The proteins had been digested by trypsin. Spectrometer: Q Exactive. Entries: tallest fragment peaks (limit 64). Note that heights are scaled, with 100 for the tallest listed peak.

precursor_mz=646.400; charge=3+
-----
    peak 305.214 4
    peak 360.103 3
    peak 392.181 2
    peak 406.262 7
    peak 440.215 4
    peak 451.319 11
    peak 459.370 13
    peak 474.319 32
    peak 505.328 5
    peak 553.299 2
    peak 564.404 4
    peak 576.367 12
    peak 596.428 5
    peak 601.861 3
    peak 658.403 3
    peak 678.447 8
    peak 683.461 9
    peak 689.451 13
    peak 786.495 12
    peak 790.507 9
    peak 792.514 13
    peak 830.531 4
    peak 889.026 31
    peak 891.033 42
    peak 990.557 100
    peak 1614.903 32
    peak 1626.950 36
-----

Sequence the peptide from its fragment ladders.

Converting the precursor at m/z 646.400 (3+) to neutral mass gives 1936.178 Da.

Beginning at water plus a proton (19.018), read the y ions from the C-terminus:
y1 451.319: +432.301 = K(+304.21)
y2 564.404: +113.085 = L/I
y3 678.447: +114.043 = N
From the last y ion to the intact peptide (MH+): 1258.74 = residues left unassigned

Beginning at a proton (1.007), read the b ions from the N-terminus:
b1 406.262: +405.255 = T with the terminal +304.21
b2 505.328: +99.066 = V
b3 576.367: +71.039 = A
b4 689.451: +113.084 = L/I
b6 990.557: +301.106 = a gap that could be D + W

From b 990.557, y 678.447 and the neutral mass: 269.19 = a gap that could be L/I + R

From these steps alone: [TMTpro]-TVAL<gap 301.106><gap 269.19>NLK[TMTpro]. L stands for leucine or isoleucine, which have the same mass.

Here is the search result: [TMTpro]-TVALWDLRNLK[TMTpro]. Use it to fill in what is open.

301.106: WD, 301.106 by calculation
269.19: LR, 269.185 by calculation
Its calculated mass is 1936.176 Da, and the precursor gives 1936.178.

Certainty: 99%
Assigned peaks:
whole tag	305.214
b1	406.262
y1	451.319
y5(2+)	474.319
b2	505.328
y2	564.404
b3	576.367
y3	678.447
b4	689.451
b6	990.557